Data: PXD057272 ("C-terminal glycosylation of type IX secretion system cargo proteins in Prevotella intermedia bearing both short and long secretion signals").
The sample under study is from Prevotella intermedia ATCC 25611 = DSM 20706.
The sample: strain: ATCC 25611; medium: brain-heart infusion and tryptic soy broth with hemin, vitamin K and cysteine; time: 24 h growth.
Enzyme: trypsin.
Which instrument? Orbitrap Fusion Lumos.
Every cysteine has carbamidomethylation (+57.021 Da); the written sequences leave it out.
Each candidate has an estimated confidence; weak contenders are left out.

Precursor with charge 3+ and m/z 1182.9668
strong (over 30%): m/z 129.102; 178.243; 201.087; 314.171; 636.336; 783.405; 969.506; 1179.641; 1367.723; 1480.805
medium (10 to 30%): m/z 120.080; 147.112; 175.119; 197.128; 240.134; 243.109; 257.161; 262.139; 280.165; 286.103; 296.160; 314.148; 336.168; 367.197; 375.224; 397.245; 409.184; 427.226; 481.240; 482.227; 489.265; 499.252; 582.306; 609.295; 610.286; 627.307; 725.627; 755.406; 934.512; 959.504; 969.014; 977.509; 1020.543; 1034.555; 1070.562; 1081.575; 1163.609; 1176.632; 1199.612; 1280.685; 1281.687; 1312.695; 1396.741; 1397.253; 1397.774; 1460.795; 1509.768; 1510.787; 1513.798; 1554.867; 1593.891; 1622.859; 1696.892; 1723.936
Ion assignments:
147.112 y1 +K
262.139 y2 +D
375.224 y3 +I
489.265 y4 +N
636.336 y5 +F
783.405 y6 +F
969.506 y8 +SV
1179.641 y10 +PI
1280.685 y11 +T
1367.723 y12 +S
1480.805 y13 +I
1593.891 y14 +L
1396.741 y25^2+
1460.795 y26^2+ +K
201.087 b2 +EA
314.171 b3 +L
499.252 b5 +AN
627.307 b6 +Q
755.406 b7 +K
1510.787 b14
1696.892 b16 +SV
977.509 b18^2+ +KE
129.102 y1-H2O
296.160 b3-H2O
367.197 b4-H2O
481.240 b5-H2O
482.227 b5-NH3
609.295 b6-H2O
610.286 b6-NH3
1163.609 b11-H2O
582.306 b11-H2O^2+
1081.575 b20-H2O^2+
197.128 int PV
243.109 int NQ
257.161 int QK
314.148 int ANQ
397.245 int PISV
409.184 int FFN
120.080 imm. F
1281.687 y11 iso1
1397.253 y25^2+ iso1
Top candidate: EALANQKPVETISESVKELISTPISVFFNIDK
P(correct): 99%
Competing matches: none
Molecular formula: C160H260N38O52; Share of listed intensity explained: 73%; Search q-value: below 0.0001